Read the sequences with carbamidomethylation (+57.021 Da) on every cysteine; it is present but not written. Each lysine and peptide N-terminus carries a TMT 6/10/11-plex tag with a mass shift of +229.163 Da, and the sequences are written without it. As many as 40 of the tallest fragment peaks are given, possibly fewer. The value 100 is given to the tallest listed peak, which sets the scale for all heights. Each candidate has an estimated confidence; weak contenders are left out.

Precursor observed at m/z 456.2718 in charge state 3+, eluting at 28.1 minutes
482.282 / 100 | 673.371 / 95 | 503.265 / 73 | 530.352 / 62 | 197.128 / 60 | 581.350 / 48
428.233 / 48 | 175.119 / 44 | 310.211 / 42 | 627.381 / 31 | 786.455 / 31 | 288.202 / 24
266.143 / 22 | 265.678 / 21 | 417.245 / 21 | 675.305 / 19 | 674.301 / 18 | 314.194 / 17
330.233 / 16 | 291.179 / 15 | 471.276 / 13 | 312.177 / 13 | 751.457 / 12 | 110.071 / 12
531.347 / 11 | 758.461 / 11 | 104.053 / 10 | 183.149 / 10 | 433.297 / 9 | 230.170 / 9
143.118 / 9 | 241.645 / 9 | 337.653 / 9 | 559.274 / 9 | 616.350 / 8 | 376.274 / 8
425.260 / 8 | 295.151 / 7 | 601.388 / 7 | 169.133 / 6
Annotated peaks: 175.119: y1, 312.177: y2, 425.260: y3, 482.282: y4, 241.645: y4(2+), 581.350: y5, 291.179: y5(2+), 751.457: y7, 503.265: b3, 616.350: b4, 673.371: b5, 786.455: b6, 295.151: y2-NH3, 758.461: a6, 110.071: Imm-H, 230.170: whole tag
Peptide: ASDIGLVGIHR [confident, 99%]
PTMs: only the fixed ones
Molecular formula: C57[13C]4H104N17[15N]O17
Explained intensity: 50%
Bonds covered: 8 of 10
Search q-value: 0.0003
Source protein: Dissimilatory-type sulfite reductase subunit beta (dsrB, A0A6P1ZKV4)
Position in protein: 198-208
Protein's organism: Oceanidesulfovibrio marinus
Residues the ladder does not order: A1-D3

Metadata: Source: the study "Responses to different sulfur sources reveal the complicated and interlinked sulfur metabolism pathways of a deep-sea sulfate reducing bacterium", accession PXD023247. The sample comes from Oceanidesulfovibrio marinus. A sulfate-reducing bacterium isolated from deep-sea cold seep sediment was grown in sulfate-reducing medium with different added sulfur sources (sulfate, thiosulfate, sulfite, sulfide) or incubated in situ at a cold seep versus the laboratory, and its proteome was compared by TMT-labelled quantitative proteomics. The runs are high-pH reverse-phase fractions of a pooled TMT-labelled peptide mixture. Sample details: run type: fraction series; strain: CS1; material: cells. Cleavage enzyme: trypsin. Fragmentation: HCD; instrument: Q Exactive Plus.